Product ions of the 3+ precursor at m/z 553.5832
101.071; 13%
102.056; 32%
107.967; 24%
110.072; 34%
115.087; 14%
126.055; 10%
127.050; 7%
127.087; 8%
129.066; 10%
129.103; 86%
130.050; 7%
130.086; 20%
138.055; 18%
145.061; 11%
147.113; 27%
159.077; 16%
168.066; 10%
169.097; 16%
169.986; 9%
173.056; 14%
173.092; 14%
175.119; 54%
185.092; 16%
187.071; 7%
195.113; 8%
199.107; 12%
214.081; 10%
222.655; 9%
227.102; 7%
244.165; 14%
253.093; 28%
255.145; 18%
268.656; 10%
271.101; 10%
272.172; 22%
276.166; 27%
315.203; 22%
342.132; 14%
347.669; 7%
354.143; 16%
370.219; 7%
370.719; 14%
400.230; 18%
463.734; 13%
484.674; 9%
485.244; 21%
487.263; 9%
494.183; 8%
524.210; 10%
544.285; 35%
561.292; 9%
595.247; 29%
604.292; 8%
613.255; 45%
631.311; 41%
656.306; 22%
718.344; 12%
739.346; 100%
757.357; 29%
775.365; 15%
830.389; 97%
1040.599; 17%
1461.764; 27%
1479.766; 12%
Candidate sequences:
#1 DHTSTAVGDGSSGSQPR - 99%
Mods: none; Molecular formula: C64H103N23O29; Calculated mass: 1657.7292 Da; Matched intensity: 33%; Bonds covered: 11 of 16; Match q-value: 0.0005; Protein: Exophilin-5 (EXPH5, Q8NEV8); Position in protein: 1466-1482; Taxon: Homo sapiens; Stretches of unproven order: D1-H2, S4-A6, V7-D9
Ion assignments: immonium Q = 101.07; immonium H = 110.07; b2++ = 127.05; y1 = 175.12; b2 = 253.09; y2-NH3 = 255.15; y2 = 272.17; b3 = 354.14; y3 = 400.23; y4 = 487.26; b5-H2O = 524.21; y5 = 544.29; b6-H2O = 595.25; b6 = 613.26; y6 = 631.31; y7 = 718.34; y8-H2O = 757.36; y8 = 775.37

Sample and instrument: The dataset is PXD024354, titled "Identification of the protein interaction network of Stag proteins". Biological source: Homo sapiens. Chromatin fractionation, SA1 or IgG immunoprecipitation, short SDS-PAGE run, in-gel TCEP reduction, chloroacetamide alkylation, trypsin digestion; nanoLC C18 60 min gradient on Q Exactive Plus, DDA top10 HCD, MaxQuant LFQ and MSstats. Experimental condition: strain: HCT116 RAD21-mAID-mClover OsTIR1; material: chromatin-bound protein immunoprecipitate. Cleaved with trypsin. Fragment m/z values are singly charged equivalents where a charge could be assigned, and as recorded otherwise.